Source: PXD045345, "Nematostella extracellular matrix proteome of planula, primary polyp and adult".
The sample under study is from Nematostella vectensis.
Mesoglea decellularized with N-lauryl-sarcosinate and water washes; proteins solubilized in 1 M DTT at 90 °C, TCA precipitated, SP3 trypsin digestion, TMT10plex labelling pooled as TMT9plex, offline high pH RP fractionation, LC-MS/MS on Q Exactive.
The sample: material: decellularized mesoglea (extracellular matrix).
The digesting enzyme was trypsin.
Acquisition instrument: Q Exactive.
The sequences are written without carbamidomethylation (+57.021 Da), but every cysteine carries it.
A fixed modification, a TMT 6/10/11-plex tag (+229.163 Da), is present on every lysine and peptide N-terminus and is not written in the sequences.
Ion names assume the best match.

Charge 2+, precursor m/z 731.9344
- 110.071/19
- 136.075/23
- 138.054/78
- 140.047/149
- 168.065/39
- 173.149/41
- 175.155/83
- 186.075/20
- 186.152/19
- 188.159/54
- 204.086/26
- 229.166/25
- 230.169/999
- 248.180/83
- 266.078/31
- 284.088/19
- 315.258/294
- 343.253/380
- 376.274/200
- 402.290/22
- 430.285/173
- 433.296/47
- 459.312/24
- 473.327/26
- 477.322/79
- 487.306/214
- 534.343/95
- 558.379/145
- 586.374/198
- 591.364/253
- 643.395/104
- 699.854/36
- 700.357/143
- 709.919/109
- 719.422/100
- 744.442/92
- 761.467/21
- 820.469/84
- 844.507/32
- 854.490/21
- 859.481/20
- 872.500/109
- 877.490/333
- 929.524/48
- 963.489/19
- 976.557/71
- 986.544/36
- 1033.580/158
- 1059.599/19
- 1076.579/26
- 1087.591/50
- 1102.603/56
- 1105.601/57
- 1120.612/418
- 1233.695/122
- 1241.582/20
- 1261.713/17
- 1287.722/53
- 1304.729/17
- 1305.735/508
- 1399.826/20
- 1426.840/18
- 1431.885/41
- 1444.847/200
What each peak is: 376.274 (y1 +K), 477.322 (y2 +T), 534.343 (y3 +G), 591.364 (y4 +G), 719.422 (y5 +Q), 820.469 (y6 +T), 877.490 (y7 +G), 976.557 (y8 +V), 1033.580 (y9 +G), 1120.612 (y10 +S), 343.253 (b1 +I), 430.285 (b2 +S), 487.306 (b3 +G), 586.374 (b4 +V), 643.395 (b5 +G), 744.442 (b6 +T), 872.500 (b7 +Q), 929.524 (b8 +G), 986.544 (b9 +G), 1087.591 (b10 +T), 859.481 (y7-H2O), 1102.603 (y10-H2O), 854.490 (b7-H2O), 315.258 (a1), 402.290 (a2), 459.312 (a3), 558.379 (a4), 844.507 (a7), 1059.599 (a10), 230.169 (intact tag)
Rank 1: ISGVGTQGGTK
Match confidence: 99%
Calculated monoisotopic mass: 1461.8557 Da
Error: -1.0 ppm
Cleavages seen: 10 of 10
Source protein: F5/8 type C domain-containing protein (NEMVEDRAFT_v1g243632, A7S8T3)
Position in protein: 436-446
Precursor neutral mass: 1461.854 Da